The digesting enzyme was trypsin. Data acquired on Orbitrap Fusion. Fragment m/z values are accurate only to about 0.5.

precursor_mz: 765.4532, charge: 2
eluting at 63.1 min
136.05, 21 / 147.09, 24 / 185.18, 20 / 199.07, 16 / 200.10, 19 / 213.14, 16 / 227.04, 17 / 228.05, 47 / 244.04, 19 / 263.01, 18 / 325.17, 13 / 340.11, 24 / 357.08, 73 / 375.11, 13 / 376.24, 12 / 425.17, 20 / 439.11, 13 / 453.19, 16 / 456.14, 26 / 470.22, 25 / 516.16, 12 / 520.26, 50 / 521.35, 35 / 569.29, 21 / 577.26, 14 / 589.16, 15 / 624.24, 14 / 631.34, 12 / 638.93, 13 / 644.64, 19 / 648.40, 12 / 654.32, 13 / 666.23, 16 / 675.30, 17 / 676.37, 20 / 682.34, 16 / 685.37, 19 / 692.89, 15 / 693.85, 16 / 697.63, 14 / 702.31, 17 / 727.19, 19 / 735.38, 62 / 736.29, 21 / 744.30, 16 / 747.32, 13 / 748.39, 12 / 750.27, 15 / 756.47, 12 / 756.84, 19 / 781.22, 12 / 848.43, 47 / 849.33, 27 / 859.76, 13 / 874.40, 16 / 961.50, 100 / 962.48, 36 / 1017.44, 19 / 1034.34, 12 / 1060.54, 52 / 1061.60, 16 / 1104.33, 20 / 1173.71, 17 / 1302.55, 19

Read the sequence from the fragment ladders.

The precursor ion (m/z 765.4532, charge 2+) has a neutral mass of 1528.892 Da.

From a start of water plus a proton (19.018), the y ions read from the C-terminal end:
y1 147.09: +128.07 = K/Q
y 520.26: +373.17 = a gap, not read here
y 648.40: +128.14 = K/Q
y 735.38: +86.98 = S
y 848.43: +113.05 = L/I
y 961.50: +113.07 = L/I
y 1060.54: +99.04 = V
y 1173.71: +113.17 = L/I
From the last y ion up to MH+: 356.19 = a gap, not read here

b fragments, read from the N-terminus, starting with one proton (1.007):
b2 228.05: +227.04 = a gap that may be A + R, or K/Q + V, or L/I + N (this step gives no order)
b3 357.08: +129.03 = E
b4 470.22: +113.14 = L/I
b5 569.29: +99.07 = V
b6 682.34: +113.05 = L/I

Sequence with mass gaps: {227.04}ELVLLS(K/Q){373.17}(K/Q). Each L may be isoleucine.

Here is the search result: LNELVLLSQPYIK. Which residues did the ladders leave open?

LN accounts for the 227.04 gap (calc. 227.127).
PYI accounts for the 373.17 gap (calc. 373.200).
The peptide's calculated mass is 1528.886 Da.

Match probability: 0.99
Fragment annotation:
y1 +K	147.09
y4 +PYI	520.26
y5 +Q	648.40
y6 +S	735.38
y7 +L	848.43
y8 +L	961.50
y9 +V	1060.54
y10 +L	1173.71
b2 +LN	228.05
b3 +E	357.08
b4 +L	470.22
b5 +V	569.29
b6 +L	682.34
y5-NH3	631.34
b3-NH3	340.11
b4-NH3	453.19
a2	200.10
parent-H2O++	756.47
imm Y	136.05
y6 isotope	736.29
y7 isotope	849.33
y8 isotope	962.48
y9 isotope	1061.60